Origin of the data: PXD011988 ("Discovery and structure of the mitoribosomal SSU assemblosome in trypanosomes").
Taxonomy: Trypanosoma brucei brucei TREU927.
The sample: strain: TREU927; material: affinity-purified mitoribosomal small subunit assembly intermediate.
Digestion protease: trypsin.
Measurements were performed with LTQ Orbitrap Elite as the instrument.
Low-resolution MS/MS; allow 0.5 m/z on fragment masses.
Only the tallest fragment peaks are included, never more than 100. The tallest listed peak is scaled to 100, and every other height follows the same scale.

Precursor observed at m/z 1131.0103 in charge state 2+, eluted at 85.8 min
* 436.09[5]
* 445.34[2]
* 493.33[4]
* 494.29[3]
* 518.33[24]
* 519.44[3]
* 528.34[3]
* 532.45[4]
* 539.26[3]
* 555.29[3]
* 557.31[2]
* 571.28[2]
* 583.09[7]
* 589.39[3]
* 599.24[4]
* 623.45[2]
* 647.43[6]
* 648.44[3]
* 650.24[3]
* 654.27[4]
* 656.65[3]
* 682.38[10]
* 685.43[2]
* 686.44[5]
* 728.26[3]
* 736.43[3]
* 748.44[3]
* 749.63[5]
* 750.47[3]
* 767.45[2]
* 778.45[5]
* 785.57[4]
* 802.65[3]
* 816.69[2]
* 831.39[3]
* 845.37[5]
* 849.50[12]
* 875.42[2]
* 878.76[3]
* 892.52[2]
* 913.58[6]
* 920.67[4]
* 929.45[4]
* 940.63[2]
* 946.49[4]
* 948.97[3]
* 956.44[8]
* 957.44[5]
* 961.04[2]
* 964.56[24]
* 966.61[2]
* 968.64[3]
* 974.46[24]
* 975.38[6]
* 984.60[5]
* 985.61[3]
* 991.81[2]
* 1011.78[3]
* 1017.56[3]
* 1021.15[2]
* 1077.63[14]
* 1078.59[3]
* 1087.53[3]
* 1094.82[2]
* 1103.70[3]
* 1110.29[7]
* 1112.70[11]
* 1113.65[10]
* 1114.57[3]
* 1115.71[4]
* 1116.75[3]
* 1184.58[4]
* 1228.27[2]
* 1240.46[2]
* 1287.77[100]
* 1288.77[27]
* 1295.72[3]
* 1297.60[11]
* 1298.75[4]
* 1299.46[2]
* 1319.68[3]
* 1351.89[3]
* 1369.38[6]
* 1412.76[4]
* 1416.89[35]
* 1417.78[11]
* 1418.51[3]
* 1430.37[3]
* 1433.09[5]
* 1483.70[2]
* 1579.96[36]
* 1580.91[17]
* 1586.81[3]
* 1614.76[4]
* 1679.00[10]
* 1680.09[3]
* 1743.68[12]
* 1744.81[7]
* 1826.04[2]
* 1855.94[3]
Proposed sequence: C(cam)C(cam)DFVYEPLLDAMEPVFR (confidence 0.99)
Modified residues: carbamidomethylation on C1 and carbamidomethylation on C2
Mass error: +2.5 ppm
Intensity explained: 67%
Bonds covered: 11 of 17
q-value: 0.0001
From protein: RNA-editing substrate-binding complex 6 protein domain-containing protein (Tb11.02.5390, Q384R6)
Residues: 538-555
Protein's organism: Trypanosoma brucei
Neutral mass: 2260.006 Da
Fragment matches: y11 at 1287.77, y13 at 1579.96, y12 at 1416.89, y11 isotope at 1288.77, y8 at 964.56, b7 at 974.46, y4 at 518.33, y13 isotope at 1580.91, y9 at 1077.63, y7 at 849.50, b14 at 1743.68, b10 at 1297.60, y12 isotope at 1417.78, y14 at 1679.00, b5 at 682.38, b7-H2O at 956.44, b14 isotope at 1744.81, b7 isotope at 975.38, y5 at 647.43, y6 at 778.45, b6 at 845.37, b3 at 436.09, b7-H2O isotope at 957.44, b11 at 1412.76, b10 isotope at 1298.75, a5 at 654.27, b9 at 1184.58, b13 at 1614.76, y9 isotope at 1078.59, a4 at 555.29, y14 isotope at 1680.09, y4 isotope at 519.44, y5 isotope at 648.44, b12 at 1483.70, y15 at 1826.04